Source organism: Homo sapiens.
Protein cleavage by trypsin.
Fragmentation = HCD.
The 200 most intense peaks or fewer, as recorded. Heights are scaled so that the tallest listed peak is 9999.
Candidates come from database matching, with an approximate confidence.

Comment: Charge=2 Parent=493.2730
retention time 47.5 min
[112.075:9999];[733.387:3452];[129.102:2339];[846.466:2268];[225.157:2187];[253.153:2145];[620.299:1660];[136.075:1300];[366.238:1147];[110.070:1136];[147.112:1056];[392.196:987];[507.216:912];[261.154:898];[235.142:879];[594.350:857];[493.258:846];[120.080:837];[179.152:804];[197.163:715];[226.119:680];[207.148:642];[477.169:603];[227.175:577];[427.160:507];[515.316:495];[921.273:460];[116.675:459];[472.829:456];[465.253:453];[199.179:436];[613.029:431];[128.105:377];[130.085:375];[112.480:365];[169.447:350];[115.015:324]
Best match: (+42.01)-PLLIDMNK
Assignment confidence: 99%
Calculated mass: 984.5314 Da; Error: +0.0 ppm; Share of listed intensity explained: 72%; Bonds covered: 7 of 7; Source protein: Plectin (PLEC, Q15149); Position in protein: 339-346; Precursor neutral mass: 984.531 Da
Peaks accounted for:
112.075,a1
129.102,y1-H2O
130.085,y1-NH3
147.112,y1
199.179,LL-CO internal
225.157,a2
227.175,LL internal
235.142,b2-H2O
253.153,b2
261.154,y2
366.238,b3
392.196,y3
507.216,y4
594.350,b5
620.299,y5
733.387,y6
846.466,y7